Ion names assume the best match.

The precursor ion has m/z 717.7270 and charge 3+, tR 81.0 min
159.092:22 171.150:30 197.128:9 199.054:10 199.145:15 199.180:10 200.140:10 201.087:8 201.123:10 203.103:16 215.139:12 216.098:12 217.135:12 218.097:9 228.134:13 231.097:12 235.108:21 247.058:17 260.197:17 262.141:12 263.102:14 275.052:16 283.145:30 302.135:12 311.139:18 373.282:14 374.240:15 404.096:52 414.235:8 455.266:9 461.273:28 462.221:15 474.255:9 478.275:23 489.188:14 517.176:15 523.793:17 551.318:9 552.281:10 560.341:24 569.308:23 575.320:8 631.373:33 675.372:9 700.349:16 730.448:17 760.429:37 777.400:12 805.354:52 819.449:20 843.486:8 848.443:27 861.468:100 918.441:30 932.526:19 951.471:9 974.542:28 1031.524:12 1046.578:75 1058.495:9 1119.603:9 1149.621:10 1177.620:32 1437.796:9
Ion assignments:
- 260.20: y2 +LK
- 374.24: y3 +N
- 461.27: y4 +S
- 560.34: y5 +V
- 631.37: y6 +A
- 760.43: y7 +E
- 861.47: y8 +T
- 974.54: y9 +I
- 199.15: b2 +VV
- 478.28: b5 +AAH
- 819.45: b8 +PPF
- 932.53: b9 +I
- 1046.58: b10 +N
- 523.79: b10++
- 1177.62: b11 +M
- 171.15: a2
- 1149.62: a11
- 197.13: int(IT-H2O)
- 200.14: int(IN-CO)
- 201.09: int(EA)
- 203.10: int(TE-CO)
- 215.14: int(IT)
- 228.13: int(IN)
- 231.10: int(TE)
- 302.14: int(TEA)
- 414.24: int(VSNL)
- 455.27: int(PPFI)
- 569.31: int(PPFIN)
- 700.35: int(PPFINM)
Best candidate: VVAAHPPFINMITEAVSNLK, 99%
Mods: none
Molecular formula: C98H159N25O27S
Error: +1.6 ppm
Intensity explained: 54%
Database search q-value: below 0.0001

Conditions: The protease here was trypsin. Fragmentation was done with HCD.